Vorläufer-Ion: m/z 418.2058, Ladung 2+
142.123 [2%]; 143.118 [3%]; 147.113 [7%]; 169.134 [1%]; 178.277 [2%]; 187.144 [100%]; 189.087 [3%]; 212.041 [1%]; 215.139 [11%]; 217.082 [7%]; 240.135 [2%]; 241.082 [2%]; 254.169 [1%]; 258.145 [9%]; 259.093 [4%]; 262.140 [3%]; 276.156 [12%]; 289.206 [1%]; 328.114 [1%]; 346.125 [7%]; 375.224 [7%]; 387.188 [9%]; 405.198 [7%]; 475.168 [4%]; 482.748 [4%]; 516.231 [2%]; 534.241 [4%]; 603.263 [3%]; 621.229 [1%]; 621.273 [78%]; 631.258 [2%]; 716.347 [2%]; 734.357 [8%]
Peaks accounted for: y1+ at 147.113, y2+ at 276.156, y3+ at 405.198, y4+ at 534.241, y5+ at 621.273, y6+ at 734.357, b2+ at 215.139, y2-H2O+ at 258.145, y3-H2O+ at 387.188, y4-H2O+ at 516.231, y5-H2O+ at 603.263, y6-H2O+ at 716.347, a2+ at 187.144, SE-CO internal at 189.087, SE internal at 217.082, EE-H2O internal at 241.082, EE internal at 259.093, SEE-H2O internal at 328.114, SEE internal at 346.125, SEEE internal at 475.168
Best candidate: TLSEEEK 99%
PTMs: none | Monoisotopic mass: 834.3971 Da | Error: -0.0 ppm | Explained intensity: 90% | Cleavages seen: 6 of 6 | Neutral mass: 834.397 Da | Order not shown by the fragments: none

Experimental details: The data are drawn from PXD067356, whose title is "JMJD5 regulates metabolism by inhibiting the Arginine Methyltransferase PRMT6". Organisms in this study: Homo sapiens and Mus musculus. Sample details: genotype: JMJD5 catalytically dead mutant. Digested with trypsin. Instrument used: Orbitrap Fusion Lumos. Fragmentation used: HCD.